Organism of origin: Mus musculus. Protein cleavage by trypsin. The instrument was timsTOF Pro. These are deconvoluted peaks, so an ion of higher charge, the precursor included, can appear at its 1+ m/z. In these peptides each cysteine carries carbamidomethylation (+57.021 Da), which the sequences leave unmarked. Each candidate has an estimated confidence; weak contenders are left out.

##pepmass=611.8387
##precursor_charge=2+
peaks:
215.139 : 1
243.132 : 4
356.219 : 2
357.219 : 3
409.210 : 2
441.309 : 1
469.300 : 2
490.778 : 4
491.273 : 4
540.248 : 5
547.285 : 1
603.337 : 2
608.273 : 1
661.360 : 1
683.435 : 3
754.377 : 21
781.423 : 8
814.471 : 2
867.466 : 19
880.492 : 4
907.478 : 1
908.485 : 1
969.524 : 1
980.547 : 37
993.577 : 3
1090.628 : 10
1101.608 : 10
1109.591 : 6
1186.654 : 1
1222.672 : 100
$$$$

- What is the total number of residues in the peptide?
  9 residues in total.

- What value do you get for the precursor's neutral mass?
  The m/z less the proton mass (1.00728), all multiplied by 2, is 1221.663 Da.

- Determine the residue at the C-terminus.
  The residue is lysine (K).

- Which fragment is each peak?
  409.210,y3
540.248,y4
754.377,y5
867.466,y6
980.547,y7
490.778,y7 2+
1109.591,y8
243.132,b2
356.219,b3
469.300,b4
683.435,b5
814.471,b6
215.139,a2
441.309,a4
603.337,precursor-NH3 2+
1222.672,precursor
608.273,int K[+86.0368]MFD

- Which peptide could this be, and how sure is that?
  IELIK[+86.0368]MFDK
Confidence in the match: probable
Runners-up: none

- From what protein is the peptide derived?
  Eukaryotic translation initiation factor 3 subunit B (Eif3b, Q8JZQ9), residues 589 to 597.

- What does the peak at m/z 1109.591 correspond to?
  That's y8 at m/z 1109.591, in other words the last 8 residues (ELIKMFDK), charge 1+.

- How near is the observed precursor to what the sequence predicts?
  Expected m/z 611.8412; deviation -4.1 ppm.